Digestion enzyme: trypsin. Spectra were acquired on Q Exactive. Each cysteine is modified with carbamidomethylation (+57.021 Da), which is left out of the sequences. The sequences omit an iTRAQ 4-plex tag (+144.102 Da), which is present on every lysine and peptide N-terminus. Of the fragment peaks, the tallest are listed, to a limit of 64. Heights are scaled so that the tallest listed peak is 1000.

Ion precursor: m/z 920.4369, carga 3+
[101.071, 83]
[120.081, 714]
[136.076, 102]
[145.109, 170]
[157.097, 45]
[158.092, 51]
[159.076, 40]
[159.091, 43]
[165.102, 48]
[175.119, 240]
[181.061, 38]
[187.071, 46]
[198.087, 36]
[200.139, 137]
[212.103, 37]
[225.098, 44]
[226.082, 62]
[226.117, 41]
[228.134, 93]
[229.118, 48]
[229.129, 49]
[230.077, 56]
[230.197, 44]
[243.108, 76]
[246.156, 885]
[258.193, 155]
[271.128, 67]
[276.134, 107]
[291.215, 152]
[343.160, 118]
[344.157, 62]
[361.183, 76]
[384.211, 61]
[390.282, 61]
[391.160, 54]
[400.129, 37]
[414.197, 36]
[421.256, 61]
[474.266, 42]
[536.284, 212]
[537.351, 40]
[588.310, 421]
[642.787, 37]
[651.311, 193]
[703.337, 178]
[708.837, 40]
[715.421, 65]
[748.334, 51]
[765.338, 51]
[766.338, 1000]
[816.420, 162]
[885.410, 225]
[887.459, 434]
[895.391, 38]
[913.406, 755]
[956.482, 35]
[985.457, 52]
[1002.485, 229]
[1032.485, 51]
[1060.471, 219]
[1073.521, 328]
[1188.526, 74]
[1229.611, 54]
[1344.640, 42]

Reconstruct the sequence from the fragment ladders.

Given a precursor m/z of 920.4369 and a charge of 3+, the neutral mass equals 2758.289 Da.

Reading the y ions from the C-terminus, with water plus a proton (19.018) as the start:
y1 175.119: +156.101 = R
y2 246.156: +71.037 = A
y3 361.183: +115.027 = D
y4 474.266: +113.083 = L/I
y5 588.310: +114.044 = N
y6 703.337: +115.027 = D
y7 816.420: +113.083 = L/I
y8 887.459: +71.039 = A
y9 1002.485: +115.026 = maybe D
y10 1073.521: +71.036 = A
y 1229.611: +156.090 = a gap consistent with R, or G + V
y 1344.640: +115.029 = D
Final y -> MH+: 1414.66 = a stretch that the mass alone does not identify

b series, reading in from the N-terminus, initial value a proton (1.007):
b1 258.193: +257.186 = L/I with the terminal +144.10
b2 421.256: +163.063 = Y
b3 536.284: +115.028 = D
b4 651.311: +115.027 = D
b5 766.338: +115.027 = D
b6 913.406: +147.068 = F
b7 1060.471: +147.065 = F
b8 1188.526: +128.055 = Q

The complement of y 1344.640 lies 227.14 from b 1188.526: a gap consistent with A + R, or L/I + N, or Q + V

Result: LYDDDFFQ(227.14 Da)D(156.090 Da)A(115.026 Da)ALDNLDAR, incomplete where a mass is shown. I and L are not distinguished.

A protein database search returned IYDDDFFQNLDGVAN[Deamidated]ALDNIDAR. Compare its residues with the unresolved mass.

The gap of 227.14 is NL, calculated 227.127.
The gap of 156.090 is GV, calculated 156.090.
The gap of 115.026 is N[Deamidated], calculated 115.027.
Peptide mass: 2758.284 Da (calculated).

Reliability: 99%
Annotated peaks:
101.071  imm. Q
120.081  imm. F
136.076  imm. Y
145.109  intact tag
157.097  int. GV
158.092  y1-NH3
159.076  int. AN[Deamidated]-CO
175.119  y1
187.071  int. AN[Deamidated]
200.139  int. NL-CO
228.134  int. NL
229.118  int. LD
229.129  y2-NH3
230.077  int. DN
230.197  a1
243.108  int. QN
246.156  y2
258.193  b1
276.134  int. FQ
343.160  int. NLD
344.157  y3-NH3
361.183  y3
414.197  int. ALDN
421.256  b2
474.266  y4
536.284  b3
588.310  y5
651.311  b4
703.337  y6
748.334  b5-H2O
766.338  b5
816.420  y7
885.410  a6
887.459  y8
895.391  b6-H2O
913.406  b6
985.457  y9-NH3
1002.485  y9
1032.485  a7
1060.471  b7
1073.521  y10
1188.526  b8
1229.611  y12
1344.640  y13